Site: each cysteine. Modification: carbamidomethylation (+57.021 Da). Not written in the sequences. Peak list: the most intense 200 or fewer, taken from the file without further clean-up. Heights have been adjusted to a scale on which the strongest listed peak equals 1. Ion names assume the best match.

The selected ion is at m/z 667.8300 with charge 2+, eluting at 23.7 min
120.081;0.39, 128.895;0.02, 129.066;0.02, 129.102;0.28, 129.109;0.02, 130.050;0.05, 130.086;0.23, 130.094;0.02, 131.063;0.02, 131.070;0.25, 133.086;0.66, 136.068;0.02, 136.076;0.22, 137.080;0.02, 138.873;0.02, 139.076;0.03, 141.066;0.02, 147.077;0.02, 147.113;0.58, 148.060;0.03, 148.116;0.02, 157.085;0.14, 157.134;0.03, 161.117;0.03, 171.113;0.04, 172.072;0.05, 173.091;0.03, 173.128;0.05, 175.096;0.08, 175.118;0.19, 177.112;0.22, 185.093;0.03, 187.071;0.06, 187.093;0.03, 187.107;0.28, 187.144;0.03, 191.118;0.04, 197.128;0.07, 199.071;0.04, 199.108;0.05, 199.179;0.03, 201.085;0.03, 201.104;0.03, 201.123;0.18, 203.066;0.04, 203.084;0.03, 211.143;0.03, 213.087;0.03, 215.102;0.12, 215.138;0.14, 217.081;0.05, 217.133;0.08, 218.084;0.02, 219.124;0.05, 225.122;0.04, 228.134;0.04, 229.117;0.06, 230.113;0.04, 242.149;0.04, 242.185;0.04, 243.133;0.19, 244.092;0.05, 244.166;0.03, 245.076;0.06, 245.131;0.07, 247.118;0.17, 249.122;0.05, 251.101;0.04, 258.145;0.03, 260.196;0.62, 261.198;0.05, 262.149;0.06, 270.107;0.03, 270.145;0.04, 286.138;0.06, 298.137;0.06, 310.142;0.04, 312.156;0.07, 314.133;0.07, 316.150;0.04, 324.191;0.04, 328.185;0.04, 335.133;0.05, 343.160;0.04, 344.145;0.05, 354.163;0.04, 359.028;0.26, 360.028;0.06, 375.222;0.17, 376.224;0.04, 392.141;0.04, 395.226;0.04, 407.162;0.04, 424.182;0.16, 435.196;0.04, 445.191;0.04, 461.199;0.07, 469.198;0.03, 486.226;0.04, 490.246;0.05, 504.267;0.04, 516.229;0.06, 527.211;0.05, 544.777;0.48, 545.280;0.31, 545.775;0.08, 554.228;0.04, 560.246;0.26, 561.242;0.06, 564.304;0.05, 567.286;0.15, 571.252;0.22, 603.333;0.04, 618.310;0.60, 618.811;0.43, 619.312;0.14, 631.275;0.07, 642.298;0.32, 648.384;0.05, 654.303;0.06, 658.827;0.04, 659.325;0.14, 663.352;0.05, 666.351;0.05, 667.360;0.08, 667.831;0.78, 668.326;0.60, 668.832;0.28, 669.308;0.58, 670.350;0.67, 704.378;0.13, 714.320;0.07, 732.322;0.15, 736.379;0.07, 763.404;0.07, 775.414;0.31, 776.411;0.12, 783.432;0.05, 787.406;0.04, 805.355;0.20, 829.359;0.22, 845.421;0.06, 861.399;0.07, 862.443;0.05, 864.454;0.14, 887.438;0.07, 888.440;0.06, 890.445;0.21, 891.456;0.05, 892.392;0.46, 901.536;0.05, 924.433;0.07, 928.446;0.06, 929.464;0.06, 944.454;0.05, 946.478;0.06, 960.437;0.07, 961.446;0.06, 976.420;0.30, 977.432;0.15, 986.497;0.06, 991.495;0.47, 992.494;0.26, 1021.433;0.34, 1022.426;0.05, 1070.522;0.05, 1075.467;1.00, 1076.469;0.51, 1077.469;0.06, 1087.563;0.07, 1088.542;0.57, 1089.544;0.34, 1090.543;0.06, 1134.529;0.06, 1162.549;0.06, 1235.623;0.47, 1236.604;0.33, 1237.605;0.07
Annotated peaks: 147.11 y1 +K; 260.20 y2 +I; 375.22 y3 +D; 490.25 y4 +D; 603.33 y5 +L; 704.38 y6 +T; 775.41 y7 +A; 890.45 y8 +D; 991.50 y9 +T; 1088.54 y10 +P; 544.78 y10 2+; 1235.62 y11 +F; 618.31 y11 2+; 631.28 b6; 732.32 b7 +T; 960.44 b9 +LD; 1075.47 b10 +D; 129.10 y1-H2O; 130.09 y1-NH3; 242.19 y2-H2O; 1070.52 y10-H2O; 714.32 b7-H2O; 658.83 precursor-H2O 2+; 659.33 precursor-NH3 2+; 667.83 precursor 2+; 171.11 internal PT-CO; 173.09 internal AT; 187.07 internal DA; 187.14 internal TL-CO; 197.13 internal TL-H2O; 199.07 internal TD-H2O; 199.11 internal PT; 201.12 internal LD-CO; 215.14 internal TL; 217.08 internal TD; 229.12 internal LD; 314.13 internal PTD; 344.15 internal LDD; 445.19 internal TLDD; 461.20 internal FPTD; 120.08 imm(F); 148.12 y1 isotope; 261.20 y2 isotope; 376.22 y3 isotope; 545.28 y10 2+ isotope; 618.81 y11 2+ isotope; 619.31 y11 2+ 2nd isotope; 776.41 y7 isotope; 891.46 y8 isotope; 961.45 b9 isotope; 992.49 y9 isotope; 1076.47 b10 isotope; 1077.47 b10 2nd isotope; 1089.54 y10 isotope; 1090.54 y10 2nd isotope
Peptide matches:
* (ac)-GFPTDATLDDIK (very high, 99%)
Chemical formula: C59H91N13O22
Precursor error: +4.0 ppm
Measured neutral mass: 1333.645 Da
Residues whose order the peaks leave open: none

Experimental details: The analysed material came from Homo sapiens. Conditions of this sample: run type: fraction series; strain: HEK293; material: cells; fraction: 04. Cleaved with trypsin. Fragmented using HCD.